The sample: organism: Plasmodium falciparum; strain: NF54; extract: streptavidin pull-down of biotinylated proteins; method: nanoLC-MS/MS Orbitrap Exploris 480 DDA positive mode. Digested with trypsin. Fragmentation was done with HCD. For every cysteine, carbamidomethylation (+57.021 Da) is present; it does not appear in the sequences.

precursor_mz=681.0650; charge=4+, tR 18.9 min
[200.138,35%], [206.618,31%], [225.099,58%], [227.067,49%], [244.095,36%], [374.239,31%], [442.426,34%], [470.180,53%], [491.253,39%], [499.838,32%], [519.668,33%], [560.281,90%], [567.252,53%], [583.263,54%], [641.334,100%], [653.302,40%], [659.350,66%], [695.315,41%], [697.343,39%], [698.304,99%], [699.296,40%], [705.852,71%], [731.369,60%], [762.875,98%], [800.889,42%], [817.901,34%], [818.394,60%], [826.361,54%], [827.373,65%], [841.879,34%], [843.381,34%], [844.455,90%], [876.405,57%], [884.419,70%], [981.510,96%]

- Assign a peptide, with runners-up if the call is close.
  MNSHIDQQDQNESNVHLNNENIK (confident)

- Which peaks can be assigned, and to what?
  y11++ = 641.334, b6 = 698.304, y13++ = 762.875, y8 = 981.510, y7 = 844.455, y12++ = 705.852, y15++ = 884.419, y14-NH3++ = 818.394, y6 = 731.369, int SH = 225.099, b7 = 826.361, b5 = 583.263, b4 = 470.180, y12-NH3++ = 697.343, y8++ = 491.253, int DQ = 244.095, y14-H2O++ = 817.901, y3 = 374.239